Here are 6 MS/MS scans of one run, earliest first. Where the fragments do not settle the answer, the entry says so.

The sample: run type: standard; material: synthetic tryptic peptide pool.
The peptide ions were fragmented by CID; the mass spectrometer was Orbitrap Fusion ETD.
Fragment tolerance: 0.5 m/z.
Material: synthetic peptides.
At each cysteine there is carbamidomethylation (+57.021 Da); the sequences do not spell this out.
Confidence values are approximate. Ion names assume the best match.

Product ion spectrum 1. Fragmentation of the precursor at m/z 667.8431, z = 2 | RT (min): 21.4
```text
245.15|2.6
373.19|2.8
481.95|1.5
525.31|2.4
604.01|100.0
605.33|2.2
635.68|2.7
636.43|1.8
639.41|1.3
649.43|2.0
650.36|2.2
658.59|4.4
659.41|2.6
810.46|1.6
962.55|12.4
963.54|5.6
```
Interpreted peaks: y5 at 525.31 | y10 at 962.55 | y12²⁺ +PM(ox) at 604.01 | b4 at 373.19 | b9 at 810.46 | y10 iso1 at 963.54
Possible sequences:
- GAPM(ox)PPAATPPSPK (confidence 90%)
Mass error: +1.2 ppm; Residues the ladder does not order: G1-A2, P3-M4, P5-T9, P10-K14

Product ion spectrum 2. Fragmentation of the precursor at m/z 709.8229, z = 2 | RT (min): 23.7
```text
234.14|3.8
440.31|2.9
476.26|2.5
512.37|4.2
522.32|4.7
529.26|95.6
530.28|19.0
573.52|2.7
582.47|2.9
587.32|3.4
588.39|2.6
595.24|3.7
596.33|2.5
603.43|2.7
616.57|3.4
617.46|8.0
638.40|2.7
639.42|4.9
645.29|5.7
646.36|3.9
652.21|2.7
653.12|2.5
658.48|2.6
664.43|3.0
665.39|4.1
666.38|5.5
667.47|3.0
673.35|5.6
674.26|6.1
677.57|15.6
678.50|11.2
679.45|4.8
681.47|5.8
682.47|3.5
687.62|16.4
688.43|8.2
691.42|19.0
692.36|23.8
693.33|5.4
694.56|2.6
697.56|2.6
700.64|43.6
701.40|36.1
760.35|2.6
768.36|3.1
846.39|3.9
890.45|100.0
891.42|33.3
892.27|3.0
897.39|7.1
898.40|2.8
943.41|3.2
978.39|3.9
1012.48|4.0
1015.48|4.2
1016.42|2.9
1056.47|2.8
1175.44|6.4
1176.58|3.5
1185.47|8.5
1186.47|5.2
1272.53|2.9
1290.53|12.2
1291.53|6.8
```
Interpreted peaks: y2 +SK at 234.14 | y5 +ASH at 529.26 | y11 at 1175.44 | y12 +D at 1290.53 | b6 at 674.26 | b8 +SE at 890.45 | b11 +ASH at 1185.47 | b9-H2O at 943.41 | p-H2O²⁺ at 700.64 | y5 iso1 at 530.28 | b8 iso1 at 891.42 | y11 iso1 at 1176.58 | b11 iso1 at 1186.47 | y12 iso1 at 1291.53
Possible sequences:
- KDDDSLSEASHSK (confidence 40%)
- none of these (confidence 60%)

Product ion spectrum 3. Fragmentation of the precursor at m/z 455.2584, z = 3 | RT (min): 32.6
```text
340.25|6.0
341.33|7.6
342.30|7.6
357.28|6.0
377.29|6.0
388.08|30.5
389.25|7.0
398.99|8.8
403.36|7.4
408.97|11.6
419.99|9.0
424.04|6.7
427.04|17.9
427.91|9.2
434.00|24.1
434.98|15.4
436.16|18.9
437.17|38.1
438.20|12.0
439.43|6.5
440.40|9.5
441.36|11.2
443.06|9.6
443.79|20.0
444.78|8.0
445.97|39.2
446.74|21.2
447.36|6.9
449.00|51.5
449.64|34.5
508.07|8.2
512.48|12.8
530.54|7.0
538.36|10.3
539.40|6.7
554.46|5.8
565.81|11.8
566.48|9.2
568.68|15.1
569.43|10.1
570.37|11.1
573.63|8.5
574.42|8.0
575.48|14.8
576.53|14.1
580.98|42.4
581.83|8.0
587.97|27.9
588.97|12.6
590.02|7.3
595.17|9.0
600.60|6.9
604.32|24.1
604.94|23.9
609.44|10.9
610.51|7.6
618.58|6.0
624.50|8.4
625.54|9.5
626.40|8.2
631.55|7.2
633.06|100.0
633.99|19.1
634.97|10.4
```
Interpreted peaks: y15²⁺ at 633.06 | b15²⁺ at 604.94 | b12²⁺ or b5 at 512.48 | p-H2O³⁺ at 449.64
Possible sequences:
- VARKGGGLAGVGGGAH (confidence 90%)
Mass error: +3.9 ppm; Residues the ladder does not order: A2-A15

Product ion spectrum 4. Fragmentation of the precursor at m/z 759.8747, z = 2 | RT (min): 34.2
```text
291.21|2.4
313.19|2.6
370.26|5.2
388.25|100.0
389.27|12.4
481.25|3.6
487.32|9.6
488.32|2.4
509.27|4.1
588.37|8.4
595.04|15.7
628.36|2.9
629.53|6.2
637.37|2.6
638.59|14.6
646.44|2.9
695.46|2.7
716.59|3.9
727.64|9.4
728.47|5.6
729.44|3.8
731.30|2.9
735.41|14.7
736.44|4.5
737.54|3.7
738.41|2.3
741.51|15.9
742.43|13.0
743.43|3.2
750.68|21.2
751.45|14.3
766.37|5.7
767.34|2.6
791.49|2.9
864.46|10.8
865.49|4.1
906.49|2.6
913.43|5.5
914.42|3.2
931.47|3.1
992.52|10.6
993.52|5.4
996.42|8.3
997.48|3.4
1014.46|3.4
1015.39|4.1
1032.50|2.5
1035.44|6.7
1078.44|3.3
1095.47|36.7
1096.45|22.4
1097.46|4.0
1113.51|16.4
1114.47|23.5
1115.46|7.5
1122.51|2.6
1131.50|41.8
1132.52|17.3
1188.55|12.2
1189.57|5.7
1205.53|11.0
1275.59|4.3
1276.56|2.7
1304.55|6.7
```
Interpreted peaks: y3 +GSK at 291.21 | y4 +P at 388.25 | y5 +V at 487.32 | y6 +T at 588.37 | y7 +F at 735.41 | y8 +E at 864.46 | y9 +Q at 992.52 | y11 +PV at 1188.55 | y11²⁺ at 595.04 | y12 +S at 1275.59 | y12²⁺ at 638.59 | y13²⁺ +N at 695.46 | b8 at 931.47 | b9 +T at 1032.50 | b10 +V at 1131.50 | y4-H2O at 370.26 | b3-H2O at 313.19 | b5-H2O at 509.27 | b6-H2O at 637.37 | b7-H2O at 766.37 | b8-H2O at 913.43 | b9-H2O at 1014.46 | b9-NH3 at 1015.39 | b10-H2O at 1113.51 | b10-NH3 at 1114.47 | p-H2O²⁺ at 750.68 | y4 iso1 at 389.27 | y5 iso1 at 488.32 | y7 iso1 at 736.44 | y8 iso1 at 865.49 | y9 iso1 at 993.52 | b10-NH3 iso1 at 1115.46 | b10 iso1 at 1132.52 | y11 iso1 at 1189.57 | y12 iso1 at 1276.56
Possible sequences:
- ENSPVQEFTVPGSK (confidence 99%)
Mass error: -0.9 ppm; Residues the ladder does not order: P4-V5, G12-K14

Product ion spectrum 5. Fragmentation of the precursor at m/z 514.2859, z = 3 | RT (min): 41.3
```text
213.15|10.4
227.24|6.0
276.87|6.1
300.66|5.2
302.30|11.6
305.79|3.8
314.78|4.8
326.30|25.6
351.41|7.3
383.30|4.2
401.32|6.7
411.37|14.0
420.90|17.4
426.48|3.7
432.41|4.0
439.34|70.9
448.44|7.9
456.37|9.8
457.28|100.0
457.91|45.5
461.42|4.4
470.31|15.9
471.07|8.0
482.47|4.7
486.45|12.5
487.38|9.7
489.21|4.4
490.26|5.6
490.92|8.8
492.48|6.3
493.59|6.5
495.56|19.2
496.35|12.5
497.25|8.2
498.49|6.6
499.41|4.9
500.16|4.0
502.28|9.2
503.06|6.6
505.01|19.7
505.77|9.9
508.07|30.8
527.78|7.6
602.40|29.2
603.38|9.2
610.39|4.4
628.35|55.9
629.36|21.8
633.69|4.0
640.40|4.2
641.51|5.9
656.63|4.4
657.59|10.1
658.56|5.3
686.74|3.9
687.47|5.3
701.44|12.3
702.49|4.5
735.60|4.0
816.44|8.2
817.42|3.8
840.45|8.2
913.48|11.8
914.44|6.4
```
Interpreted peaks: y4 at 487.38 | y5 +D at 602.40 | y6 +V at 701.44 | y7 +D at 816.44 | y8 +P at 913.48 | y8²⁺ at 457.28 | y13²⁺ at 735.60 | y13³⁺ at 490.92 | b6 at 628.35 | b6²⁺ at 314.78 | b8 +PD at 840.45 | b8²⁺ at 420.90 | b10²⁺ +VD at 527.78 | b12²⁺ +LN at 641.51 | b6-H2O at 610.39 | b9²⁺ or y4-NH3 at 470.31 | y5 iso1 at 603.38 | b6 iso1 at 629.36 | y6 iso1 at 702.49 | y7 iso1 at 817.42 | y8 iso1 at 914.44
Possible sequences:
- APKISMPDVDLNLK (confidence 99%)
Mass error: +1.8 ppm; Residues the ladder does not order: P2-M6, L11-N12, L13-K14

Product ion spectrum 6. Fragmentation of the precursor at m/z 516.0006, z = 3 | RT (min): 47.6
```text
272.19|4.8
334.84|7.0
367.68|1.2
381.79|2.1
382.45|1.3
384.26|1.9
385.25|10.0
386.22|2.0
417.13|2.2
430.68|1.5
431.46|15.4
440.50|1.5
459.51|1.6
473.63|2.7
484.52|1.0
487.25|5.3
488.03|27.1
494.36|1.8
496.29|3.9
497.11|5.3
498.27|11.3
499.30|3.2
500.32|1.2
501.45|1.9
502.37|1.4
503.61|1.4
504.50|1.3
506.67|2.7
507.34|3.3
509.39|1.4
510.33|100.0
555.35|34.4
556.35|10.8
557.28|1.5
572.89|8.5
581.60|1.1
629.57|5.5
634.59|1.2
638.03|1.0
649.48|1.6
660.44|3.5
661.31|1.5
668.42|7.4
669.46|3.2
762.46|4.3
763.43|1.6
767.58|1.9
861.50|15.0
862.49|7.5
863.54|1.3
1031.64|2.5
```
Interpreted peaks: y2 +PR at 272.19 | y3 +L at 385.25 | y4 +L at 498.27 | y5 +G at 555.35 | y6 +L at 668.42 | y6²⁺ at 334.84 | b9²⁺ at 496.29 | b7-NH3 at 762.46 | b8-NH3 at 861.50 | b10-NH3 at 1031.64 | p-H2O³⁺ at 510.33 | y3 iso1 at 386.22 | y4 iso1 at 499.30 | y5 iso1 at 556.35 | y6 iso1 at 669.46 | b7-NH3 iso1 at 763.43 | b8-NH3 iso1 at 862.49
Possible sequences:
- QPQAKIIVLGLLPR (confidence 99%)
Mass error: +2.2 ppm; Residues the ladder does not order: Q1-V8, P13-R14